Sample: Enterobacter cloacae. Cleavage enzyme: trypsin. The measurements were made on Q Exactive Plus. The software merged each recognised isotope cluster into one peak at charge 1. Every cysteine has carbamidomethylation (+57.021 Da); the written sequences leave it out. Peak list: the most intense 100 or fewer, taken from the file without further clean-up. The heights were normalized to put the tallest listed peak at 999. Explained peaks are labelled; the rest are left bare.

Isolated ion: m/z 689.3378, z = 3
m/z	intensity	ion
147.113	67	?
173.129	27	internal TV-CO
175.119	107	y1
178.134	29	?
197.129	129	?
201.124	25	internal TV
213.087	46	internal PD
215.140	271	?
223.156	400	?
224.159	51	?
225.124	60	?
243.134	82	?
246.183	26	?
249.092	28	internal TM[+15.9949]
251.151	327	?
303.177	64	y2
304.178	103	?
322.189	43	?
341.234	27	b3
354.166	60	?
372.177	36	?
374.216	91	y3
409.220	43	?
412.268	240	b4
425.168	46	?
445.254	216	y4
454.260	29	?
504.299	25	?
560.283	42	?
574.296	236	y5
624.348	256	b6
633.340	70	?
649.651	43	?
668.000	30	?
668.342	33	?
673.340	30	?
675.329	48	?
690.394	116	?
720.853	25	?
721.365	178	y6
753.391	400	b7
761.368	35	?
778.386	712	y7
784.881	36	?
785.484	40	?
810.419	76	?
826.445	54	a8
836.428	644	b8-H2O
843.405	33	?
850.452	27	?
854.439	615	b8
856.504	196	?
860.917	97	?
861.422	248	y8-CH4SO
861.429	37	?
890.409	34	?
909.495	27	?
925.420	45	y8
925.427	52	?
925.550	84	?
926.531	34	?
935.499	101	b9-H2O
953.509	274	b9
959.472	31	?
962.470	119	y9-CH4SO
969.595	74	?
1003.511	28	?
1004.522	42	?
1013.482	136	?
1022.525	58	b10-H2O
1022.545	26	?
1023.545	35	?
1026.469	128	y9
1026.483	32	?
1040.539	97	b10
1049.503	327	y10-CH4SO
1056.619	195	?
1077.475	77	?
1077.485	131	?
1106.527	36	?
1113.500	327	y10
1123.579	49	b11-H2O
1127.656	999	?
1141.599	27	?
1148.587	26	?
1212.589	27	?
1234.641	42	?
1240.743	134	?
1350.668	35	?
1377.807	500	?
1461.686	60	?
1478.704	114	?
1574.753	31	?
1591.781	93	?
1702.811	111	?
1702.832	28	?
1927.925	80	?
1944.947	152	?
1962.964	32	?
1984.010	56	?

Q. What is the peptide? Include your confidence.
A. RIAAPDETVSTM[+15.9949]GFEAAQR (high)

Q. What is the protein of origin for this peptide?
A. Beta-ketoacyl-[acyl-carrier-protein] synthase III (fabH, A0A7H8UIN5), residues 43 to 61.

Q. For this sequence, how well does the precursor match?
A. Computed m/z 689.3372, giving +0.8 ppm error.